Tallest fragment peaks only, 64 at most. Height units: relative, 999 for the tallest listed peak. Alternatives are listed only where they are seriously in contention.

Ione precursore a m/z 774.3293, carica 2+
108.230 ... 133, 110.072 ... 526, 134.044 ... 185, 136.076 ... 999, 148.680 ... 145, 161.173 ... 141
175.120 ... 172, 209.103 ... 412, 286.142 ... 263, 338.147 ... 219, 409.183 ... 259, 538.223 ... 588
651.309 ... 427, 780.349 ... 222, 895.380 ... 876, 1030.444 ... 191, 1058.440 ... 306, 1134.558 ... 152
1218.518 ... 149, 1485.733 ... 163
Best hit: HAEAELEDYLGDAD
Conf.: confident
Formula: C65H94N16O28; Precursor error: +1.1 ppm; Intensity explained: 84%; Bonds covered: 9 of 13; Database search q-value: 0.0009; Measured neutral mass: 1546.644 Da; Stretches of unproven order: H1-A2, L10-A13
Ion assignments:
* 136.076 = Imm-Y
* 895.380 = b8
* 538.223 = b5
* 110.072 = Imm-H
* 651.309 = b6
* 209.103 = b2
* 1058.440 = b9
* 286.142 = int. LGD
* 409.183 = b4
* 780.349 = b7
* 338.147 = b3
* 1030.444 = a9
* 134.044 = y1

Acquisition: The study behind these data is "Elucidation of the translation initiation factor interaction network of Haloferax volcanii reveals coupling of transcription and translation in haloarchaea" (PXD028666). This sample is of Haloferax volcanii origin. Experimental condition: material: cytoplasmic extract, nickel affinity eluate; extract: His6-tag co-affinity isolation, tryptic digest. Digestion enzyme: trypsin. The fragmentation method was HCD, and the measurements were made on LTQ Orbitrap Velos.